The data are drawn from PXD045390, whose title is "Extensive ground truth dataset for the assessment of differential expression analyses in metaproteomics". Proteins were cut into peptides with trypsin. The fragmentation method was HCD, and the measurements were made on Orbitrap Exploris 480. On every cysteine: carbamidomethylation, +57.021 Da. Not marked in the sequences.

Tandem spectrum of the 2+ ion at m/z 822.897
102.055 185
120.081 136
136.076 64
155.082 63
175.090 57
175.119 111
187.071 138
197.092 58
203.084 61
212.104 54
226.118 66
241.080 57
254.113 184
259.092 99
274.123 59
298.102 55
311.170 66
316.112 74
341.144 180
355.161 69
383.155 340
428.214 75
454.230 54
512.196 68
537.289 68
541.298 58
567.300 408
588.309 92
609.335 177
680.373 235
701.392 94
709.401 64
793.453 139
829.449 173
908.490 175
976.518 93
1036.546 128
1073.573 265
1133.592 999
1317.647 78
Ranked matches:
1. VN(-nh3)GEEPGADIASFLSR (confidence 75%)
2. something else (confidence 25%)
Identified fragments:
175.119	y1
609.335	y5
680.373	y6
793.453	y7
908.490	y8
1036.546	y10
1133.592	y11
567.300	y11++
197.092	b2
254.113	b3
383.155	b4
512.196	b5
226.118	a3
355.161	a4
155.082	int PG
187.071	int GE
241.080	int EE-H2O
259.092	int EE
298.102	int GEE-H2O
316.112	int GEE
341.144	int PGAD
454.230	int PGADI
102.055	imm E
120.081	imm F